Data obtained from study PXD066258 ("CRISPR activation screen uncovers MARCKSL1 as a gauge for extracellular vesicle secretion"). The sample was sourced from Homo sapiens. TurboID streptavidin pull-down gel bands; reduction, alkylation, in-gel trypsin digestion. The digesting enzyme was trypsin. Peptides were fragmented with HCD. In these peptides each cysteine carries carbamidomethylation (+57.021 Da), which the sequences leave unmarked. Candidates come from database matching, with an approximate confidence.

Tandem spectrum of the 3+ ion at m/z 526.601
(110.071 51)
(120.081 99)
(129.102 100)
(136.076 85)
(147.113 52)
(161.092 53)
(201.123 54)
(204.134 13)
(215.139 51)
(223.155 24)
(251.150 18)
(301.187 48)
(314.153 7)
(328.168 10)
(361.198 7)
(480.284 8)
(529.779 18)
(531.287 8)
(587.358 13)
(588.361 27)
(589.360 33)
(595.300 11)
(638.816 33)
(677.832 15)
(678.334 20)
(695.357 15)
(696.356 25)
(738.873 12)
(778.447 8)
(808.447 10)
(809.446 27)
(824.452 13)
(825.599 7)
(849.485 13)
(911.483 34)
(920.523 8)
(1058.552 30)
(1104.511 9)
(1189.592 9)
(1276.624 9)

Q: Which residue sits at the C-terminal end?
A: K, lysine.

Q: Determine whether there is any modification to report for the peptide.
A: No, none to report.

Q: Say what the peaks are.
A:
- y1 +K, 147.113
- y4 +FSV, 480.284
- y6 +SE, 696.356
- y7 +K, 824.452
- y8 +S, 911.483
- y9 +F, 1058.552
- y9++, 529.779
- y10 +M, 1189.592
- y10++, 595.300
- y11 +S, 1276.624
- y11++, 638.816
- y12++ +L, 695.357
- y13++ +S, 738.873
- y1-H2O, 129.102
- a2, 161.092
- internal SL, 201.123
- imm. F, 120.081

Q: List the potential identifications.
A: TSLSMFSKSEFSVK - 99%

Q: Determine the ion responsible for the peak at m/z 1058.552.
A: The ion y9 gives the peak at m/z 1058.552; it corresponds to the last 9 residues (FSKSEFSVK), charge 1+.

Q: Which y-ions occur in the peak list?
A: y1, y4, y6, y7, y8, y9, y10, y11, y12 and y13.

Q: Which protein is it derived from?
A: Sorting nexin-2 (SNX2, O60749), residues 168 to 181.

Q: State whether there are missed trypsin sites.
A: 1 (after K8).